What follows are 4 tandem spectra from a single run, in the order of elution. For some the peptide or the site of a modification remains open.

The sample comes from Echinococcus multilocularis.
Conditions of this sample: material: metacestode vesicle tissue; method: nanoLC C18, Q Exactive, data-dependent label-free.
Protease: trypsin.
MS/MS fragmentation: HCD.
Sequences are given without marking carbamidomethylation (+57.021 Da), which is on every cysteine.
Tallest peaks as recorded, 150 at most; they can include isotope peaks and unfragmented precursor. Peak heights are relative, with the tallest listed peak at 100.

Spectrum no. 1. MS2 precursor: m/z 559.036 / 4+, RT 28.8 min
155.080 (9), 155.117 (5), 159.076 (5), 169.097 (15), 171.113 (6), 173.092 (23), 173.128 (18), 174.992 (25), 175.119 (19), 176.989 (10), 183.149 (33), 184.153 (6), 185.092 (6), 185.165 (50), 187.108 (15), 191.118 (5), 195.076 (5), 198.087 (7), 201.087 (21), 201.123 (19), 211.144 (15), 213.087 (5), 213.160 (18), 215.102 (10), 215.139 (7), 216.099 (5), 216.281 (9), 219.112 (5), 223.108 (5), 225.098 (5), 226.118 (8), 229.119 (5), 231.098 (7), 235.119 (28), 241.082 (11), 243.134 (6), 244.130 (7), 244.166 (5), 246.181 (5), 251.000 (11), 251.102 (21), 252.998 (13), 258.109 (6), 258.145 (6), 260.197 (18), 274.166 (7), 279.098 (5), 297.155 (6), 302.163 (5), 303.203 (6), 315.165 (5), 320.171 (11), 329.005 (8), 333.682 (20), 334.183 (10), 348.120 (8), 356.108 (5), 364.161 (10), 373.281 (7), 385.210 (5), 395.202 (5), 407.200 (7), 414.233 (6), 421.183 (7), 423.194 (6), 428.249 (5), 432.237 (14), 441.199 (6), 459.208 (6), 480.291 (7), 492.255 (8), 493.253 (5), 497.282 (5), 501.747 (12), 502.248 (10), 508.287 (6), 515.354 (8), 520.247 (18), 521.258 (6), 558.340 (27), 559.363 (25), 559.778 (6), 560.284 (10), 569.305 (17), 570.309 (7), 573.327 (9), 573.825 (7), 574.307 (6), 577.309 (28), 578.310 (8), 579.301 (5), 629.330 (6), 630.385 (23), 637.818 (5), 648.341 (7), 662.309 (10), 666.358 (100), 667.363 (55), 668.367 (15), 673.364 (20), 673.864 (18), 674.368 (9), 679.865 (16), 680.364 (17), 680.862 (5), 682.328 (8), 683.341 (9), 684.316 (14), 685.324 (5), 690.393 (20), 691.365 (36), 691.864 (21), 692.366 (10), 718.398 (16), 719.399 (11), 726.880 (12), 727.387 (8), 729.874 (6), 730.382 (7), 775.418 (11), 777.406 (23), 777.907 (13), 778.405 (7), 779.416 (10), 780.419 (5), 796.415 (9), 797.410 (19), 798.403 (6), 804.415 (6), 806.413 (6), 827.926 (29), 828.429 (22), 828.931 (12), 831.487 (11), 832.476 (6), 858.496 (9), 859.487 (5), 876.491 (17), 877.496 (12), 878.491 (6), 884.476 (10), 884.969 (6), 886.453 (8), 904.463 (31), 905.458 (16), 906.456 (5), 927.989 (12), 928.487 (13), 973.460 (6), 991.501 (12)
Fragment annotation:
175.119	y1
320.171	y5^2
991.501	y9
574.307	y10^2
691.365	y12^2
726.880	y13^2
777.406	y14^2
827.926	y15^2
884.476	y16^2
927.989	y17^2
215.102	b2
797.410	b15^2
187.108	a2
691.864	y12^2 M+1
692.366	y12^2 M+2
727.387	y13^2 M+1
777.907	y14^2 M+1
778.405	y14^2 M+2
828.429	y15^2 M+1
828.931	y15^2 M+2
928.487	y17^2 M+1
Peptide call: VDYSLTTAPHRPTPGIYMGR at M+1 - secure
Calculated monoisotopic mass: 2231.1157 Da
Explained intensity: 18%
From protein: Transformer 2 protein beta (EmuJ_000925900, A0A068YE57)
Location: 211-230

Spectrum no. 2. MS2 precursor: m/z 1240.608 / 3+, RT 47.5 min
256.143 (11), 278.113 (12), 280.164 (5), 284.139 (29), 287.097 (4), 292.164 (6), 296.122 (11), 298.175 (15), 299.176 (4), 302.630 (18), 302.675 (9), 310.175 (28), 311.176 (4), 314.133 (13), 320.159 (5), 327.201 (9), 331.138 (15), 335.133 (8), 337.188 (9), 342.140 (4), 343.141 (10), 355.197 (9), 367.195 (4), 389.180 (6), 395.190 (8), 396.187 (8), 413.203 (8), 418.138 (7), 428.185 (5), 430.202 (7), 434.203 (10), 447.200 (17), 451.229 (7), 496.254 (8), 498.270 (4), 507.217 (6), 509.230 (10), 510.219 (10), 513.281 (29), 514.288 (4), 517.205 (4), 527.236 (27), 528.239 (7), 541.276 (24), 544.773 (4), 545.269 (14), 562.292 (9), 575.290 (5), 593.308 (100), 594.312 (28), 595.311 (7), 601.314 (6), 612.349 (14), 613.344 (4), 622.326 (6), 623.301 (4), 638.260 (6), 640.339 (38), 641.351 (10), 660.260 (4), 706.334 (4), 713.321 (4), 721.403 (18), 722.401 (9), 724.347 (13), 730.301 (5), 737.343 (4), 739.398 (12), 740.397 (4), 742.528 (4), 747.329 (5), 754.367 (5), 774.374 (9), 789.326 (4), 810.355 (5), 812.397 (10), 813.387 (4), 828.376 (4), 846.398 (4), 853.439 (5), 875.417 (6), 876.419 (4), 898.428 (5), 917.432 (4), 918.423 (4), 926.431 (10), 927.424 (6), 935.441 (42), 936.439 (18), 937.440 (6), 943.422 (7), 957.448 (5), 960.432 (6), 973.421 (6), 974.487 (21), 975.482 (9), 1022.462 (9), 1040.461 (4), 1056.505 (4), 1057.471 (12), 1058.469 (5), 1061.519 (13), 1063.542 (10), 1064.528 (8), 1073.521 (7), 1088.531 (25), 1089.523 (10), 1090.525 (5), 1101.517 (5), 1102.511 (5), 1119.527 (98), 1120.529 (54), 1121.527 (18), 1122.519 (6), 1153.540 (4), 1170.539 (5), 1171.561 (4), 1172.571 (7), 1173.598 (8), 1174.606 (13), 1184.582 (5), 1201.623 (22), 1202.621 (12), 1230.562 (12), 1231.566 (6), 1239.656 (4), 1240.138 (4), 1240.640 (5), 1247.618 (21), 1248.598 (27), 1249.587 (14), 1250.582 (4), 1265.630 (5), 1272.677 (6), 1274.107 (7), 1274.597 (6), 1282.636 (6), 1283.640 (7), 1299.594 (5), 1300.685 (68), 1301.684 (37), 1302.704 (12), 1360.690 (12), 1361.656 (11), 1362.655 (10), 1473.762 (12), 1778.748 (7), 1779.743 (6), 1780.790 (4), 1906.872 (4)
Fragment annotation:
310.175	y2
496.254	y3
593.308	y4
724.347	y5
935.441	y7
1022.462	y8
1119.527	y9
1361.656	y11
562.292	b5
774.374	b7
875.417	b8
974.487	b9
1088.531	b10
544.773	b10^2
1201.623	b11
601.314	b11^2
1300.685	b12
292.164	y2-H2O
918.423	y7-NH3
1101.517	y9-H2O
1102.511	y9-NH3
1230.562	y10-H2O
545.269	b5-NH3
957.448	b9-NH3
1184.582	b11-NH3
1283.640	b12-NH3
256.143	int PW-CO
278.113	int YN
280.164	int PIS-H2O
284.139	int PW
287.097	int GDN
296.122	int PDT-H2O
298.175	int PIS
314.133	int PDT
320.159	int VGY
327.201	int VNI
331.138	int SGW
335.133	int GYN
343.141	int PNM
355.197	int PISG
396.187	int PSPN
413.203	int PDTV
418.138	int GDNM
434.203	int VGYN
447.200	int PWY
541.276	int PISGW
640.339	int PISGWV
299.176	int PIS M+1
311.176	y2 M+1
594.312	y4 M+1
595.311	y4 M+2
876.419	b8 M+1
936.439	y7 M+1
937.440	y7 M+2
975.482	b9 M+1
1120.529	y9 M+1
1121.527	y9 M+2
1202.621	b11 M+1
1231.566	y10-H2O M+1
1301.684	b12 M+1
1362.655	y11 M+1
Peptide call: KVGYNPDTVNIVPISGWVGDNMLEPSPNMPWYK at M+2 - probable or KVGYNPDTVNIVPISGWVGDN(deam)MLEPSPNMPWYK at M+1 - outside chance
A deamidated peptide is hard to tell from a heavier isotope of the unmodified one.
Calculated monoisotopic mass: 3716.8007 Da
Explained intensity: 60%

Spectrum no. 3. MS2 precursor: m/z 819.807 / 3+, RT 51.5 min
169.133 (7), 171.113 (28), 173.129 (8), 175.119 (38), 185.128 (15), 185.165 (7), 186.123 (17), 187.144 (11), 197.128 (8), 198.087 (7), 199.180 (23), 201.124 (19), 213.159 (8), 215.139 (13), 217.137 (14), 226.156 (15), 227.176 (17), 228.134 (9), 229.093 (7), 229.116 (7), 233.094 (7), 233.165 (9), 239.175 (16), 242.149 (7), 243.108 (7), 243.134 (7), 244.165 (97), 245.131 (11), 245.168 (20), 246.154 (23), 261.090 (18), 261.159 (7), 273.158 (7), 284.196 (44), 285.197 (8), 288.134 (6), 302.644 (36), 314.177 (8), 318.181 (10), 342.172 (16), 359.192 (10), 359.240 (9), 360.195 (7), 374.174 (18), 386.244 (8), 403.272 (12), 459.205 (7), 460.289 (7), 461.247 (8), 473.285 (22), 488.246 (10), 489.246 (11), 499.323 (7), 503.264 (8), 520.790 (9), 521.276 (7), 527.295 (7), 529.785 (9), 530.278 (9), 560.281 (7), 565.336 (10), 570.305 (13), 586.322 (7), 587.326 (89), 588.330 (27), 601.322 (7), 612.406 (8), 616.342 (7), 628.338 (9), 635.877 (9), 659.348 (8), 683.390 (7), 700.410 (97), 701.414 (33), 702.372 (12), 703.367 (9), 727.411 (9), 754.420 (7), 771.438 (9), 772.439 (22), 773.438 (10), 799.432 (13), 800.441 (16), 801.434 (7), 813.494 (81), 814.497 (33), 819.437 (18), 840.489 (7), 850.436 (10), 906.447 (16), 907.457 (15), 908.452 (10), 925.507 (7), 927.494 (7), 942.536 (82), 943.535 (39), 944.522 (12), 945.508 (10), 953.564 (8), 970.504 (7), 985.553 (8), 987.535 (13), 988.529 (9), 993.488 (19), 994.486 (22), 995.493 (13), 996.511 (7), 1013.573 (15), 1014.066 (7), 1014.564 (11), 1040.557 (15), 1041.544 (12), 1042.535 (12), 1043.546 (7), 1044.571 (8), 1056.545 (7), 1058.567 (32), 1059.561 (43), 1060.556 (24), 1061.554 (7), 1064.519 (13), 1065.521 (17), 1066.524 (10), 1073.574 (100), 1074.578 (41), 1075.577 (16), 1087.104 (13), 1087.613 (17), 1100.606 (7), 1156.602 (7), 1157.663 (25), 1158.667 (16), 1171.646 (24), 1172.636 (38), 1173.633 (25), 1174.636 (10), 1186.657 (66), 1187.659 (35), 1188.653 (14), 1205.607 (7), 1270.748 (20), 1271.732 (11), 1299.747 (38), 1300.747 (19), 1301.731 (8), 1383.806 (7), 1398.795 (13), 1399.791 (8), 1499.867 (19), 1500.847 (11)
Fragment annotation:
175.119	y1
246.154	y2
359.240	y3
473.285	y4
587.326	y5
700.410	y6
813.494	y7
942.536	y8
1073.574	y9
1186.657	y10
1299.747	y11
1398.795	y12
1499.867	y13
1013.573	y20^2
1087.104	y21^2
171.113	b2
284.196	b3
616.342	b7
772.439	b9
1157.663	b13
1270.748	b14
635.877	b14^2
570.305	y5-NH3
683.390	y6-NH3
925.507	y8-NH3
1056.545	y9-NH3
527.295	b6-H2O
754.420	b9-H2O
520.790	b12-H2O^2
173.129	int TV-CO
185.128	int IA
185.165	int VI-CO
186.123	int GK
199.180	int II-CO
201.124	int TV
213.159	int VI
215.139	int EL-CO
217.137	int IM-CO
227.176	int II
228.134	int IN
229.093	int NN
233.094	int ME-CO
233.165	int LF-CO
243.108	int GGAG
243.134	int EL
245.131	int IM
261.090	int ME
261.159	int LF
318.181	int GLF
374.174	int IME
285.197	b3 M+1
588.330	y5 M+1
701.414	y6 M+1
773.438	b9 M+1
814.497	y7 M+1
943.535	y8 M+1
1014.066	y20^2 M+1
1014.564	y20^2 M+2
1074.578	y9 M+1
1075.577	y9 M+2
1087.613	y21^2 M+1
1158.667	b13 M+1
1187.659	y10 M+1
1188.653	y10 M+2
1300.747	y11 M+1
1399.791	y12 M+1
Peptide call: IGLFGGAGVGKTVIIMELINNIAR at M+1 - secure
Calculated monoisotopic mass: 2455.3985 Da
Explained intensity: 58%
From protein: ATP synthase subunit beta (EmuJ_000752000, A0A068YCF1)
Location: 194-217

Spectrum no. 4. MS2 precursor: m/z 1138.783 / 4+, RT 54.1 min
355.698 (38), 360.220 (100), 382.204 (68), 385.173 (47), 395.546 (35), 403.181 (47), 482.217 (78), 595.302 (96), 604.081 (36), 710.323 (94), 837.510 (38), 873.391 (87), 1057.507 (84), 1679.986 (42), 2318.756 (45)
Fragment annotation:
482.217	y3
595.302	y4
710.323	y5
873.391	y6
1057.507	y8
403.181	b4
385.173	b4-H2O
Peptide call: VSDTVVEPYNATLSVHQLVESTDETFCIDNEALYDICFR at M+2 - uncertain